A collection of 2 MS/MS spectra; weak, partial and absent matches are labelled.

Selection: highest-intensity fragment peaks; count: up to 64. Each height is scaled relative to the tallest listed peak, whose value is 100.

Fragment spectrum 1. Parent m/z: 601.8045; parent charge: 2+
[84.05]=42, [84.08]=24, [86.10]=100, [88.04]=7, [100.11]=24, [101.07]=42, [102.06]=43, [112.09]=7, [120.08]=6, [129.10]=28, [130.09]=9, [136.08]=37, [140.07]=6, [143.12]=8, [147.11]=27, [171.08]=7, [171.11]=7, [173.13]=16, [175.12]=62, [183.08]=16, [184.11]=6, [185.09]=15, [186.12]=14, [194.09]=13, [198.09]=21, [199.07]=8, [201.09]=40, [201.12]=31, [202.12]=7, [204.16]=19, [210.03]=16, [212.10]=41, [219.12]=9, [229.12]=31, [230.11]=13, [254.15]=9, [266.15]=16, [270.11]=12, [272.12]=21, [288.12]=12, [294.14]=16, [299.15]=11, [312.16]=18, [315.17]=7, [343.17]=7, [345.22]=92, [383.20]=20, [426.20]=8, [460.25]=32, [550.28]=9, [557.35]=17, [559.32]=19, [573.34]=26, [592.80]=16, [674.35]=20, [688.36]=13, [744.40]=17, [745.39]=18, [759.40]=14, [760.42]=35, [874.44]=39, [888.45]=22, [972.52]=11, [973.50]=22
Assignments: none
Likeliest peptide: unidentified

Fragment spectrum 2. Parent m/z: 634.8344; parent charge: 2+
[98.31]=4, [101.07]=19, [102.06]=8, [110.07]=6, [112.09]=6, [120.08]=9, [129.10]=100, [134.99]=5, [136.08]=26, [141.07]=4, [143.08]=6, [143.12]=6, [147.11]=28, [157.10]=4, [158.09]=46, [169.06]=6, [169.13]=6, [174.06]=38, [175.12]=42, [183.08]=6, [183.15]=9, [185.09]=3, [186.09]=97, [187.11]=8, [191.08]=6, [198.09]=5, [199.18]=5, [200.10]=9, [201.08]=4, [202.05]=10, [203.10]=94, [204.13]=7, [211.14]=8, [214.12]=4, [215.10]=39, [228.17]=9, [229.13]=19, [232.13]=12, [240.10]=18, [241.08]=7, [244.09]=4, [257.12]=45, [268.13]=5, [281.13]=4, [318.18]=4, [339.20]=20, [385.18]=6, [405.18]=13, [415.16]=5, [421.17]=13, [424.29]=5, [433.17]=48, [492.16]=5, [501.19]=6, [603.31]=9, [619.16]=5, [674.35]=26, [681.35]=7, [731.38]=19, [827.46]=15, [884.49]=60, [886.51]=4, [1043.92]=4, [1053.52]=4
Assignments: 147.11 = y1 +K, 204.13 = y2 +G, 318.18 = y3 +N, 603.31 = y6 +GLN[Deamidated], 674.35 = y7 +A, 884.49 = y9 +PI, 186.09 = b2 +NA, 257.12 = b3 +A, 385.18 = b4 +Q, 129.10 = y1-H2O, 187.11 = y2-NH3, 169.06 = b2-NH3, 240.10 = b3-NH3, 158.09 = a2, 229.13 = a3, 339.20 = int(QPI), 101.07 = immonium Q
Likeliest peptide: NAAQPIAGLN[Deamidated]NGK
Probability correct: 75%
Alternatives: NAAQPIAGLNN[Deamidated]GK, 20%
The doubt is over which residue is modified.

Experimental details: Protease: trypsin. Data were collected on Q Exactive Plus. Fragment m/z values are singly charged equivalents where a charge could be assigned, and as recorded otherwise.